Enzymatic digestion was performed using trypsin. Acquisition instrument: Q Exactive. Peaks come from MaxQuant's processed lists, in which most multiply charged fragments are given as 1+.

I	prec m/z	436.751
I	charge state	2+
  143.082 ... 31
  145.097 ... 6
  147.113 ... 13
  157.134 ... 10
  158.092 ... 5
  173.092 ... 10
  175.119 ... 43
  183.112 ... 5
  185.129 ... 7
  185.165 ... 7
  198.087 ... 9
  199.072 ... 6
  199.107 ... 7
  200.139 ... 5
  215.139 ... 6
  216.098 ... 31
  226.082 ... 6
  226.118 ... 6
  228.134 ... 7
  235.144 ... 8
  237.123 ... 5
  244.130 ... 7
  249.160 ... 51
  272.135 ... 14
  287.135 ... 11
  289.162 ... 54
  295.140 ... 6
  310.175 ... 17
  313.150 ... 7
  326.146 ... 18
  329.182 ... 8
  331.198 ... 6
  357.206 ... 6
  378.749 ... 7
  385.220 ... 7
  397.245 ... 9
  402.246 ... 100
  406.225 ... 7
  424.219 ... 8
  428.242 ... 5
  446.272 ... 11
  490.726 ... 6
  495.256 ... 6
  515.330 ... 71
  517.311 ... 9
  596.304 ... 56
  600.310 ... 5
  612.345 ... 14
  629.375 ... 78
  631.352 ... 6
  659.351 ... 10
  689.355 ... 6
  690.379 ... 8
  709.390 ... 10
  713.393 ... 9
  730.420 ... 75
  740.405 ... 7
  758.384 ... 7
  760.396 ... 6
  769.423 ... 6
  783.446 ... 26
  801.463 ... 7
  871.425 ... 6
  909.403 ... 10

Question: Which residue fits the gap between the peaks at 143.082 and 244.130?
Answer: The peaks are 101.048 apart, matching threonine (T) with residue mass 101.048.

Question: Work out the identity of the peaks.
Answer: y1 +R = 175.12 | y2 +N = 289.16 | y3 +I = 402.25 | y4 +L = 515.33 | y5 +N = 629.38 | y6 +T = 730.42 | y7 +A = 801.46 | b2 +AA = 143.08 | b3 +T = 244.13 | y1-NH3 = 158.09 | y2-NH3 = 272.14 | y3-NH3 = 385.22 | y5-NH3 = 612.35 | y6-NH3 = 713.39 | y7-H2O = 783.45 | b3-H2O = 226.12 | precursor-NH3 2+ = 428.24 | AT-CO internal = 145.10 | AT internal = 173.09 | TN-H2O internal = 198.09 | NL-CO internal = 200.14 | TN internal = 216.10 | NL internal = 228.13 | ATN internal = 287.14 | TNL internal = 329.18

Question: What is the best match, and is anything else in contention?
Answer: {"AATNLINR": "99%"}

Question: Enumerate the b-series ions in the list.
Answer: b2 and b3.

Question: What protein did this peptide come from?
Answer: ATP-dependent 6-phosphofructokinase 1 (pfk-1.1, Q9TZL8), residues 131 to 138.

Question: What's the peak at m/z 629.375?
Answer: The peak at m/z 629.375 is y5: the last 5 residues (NLINR), charge 1+.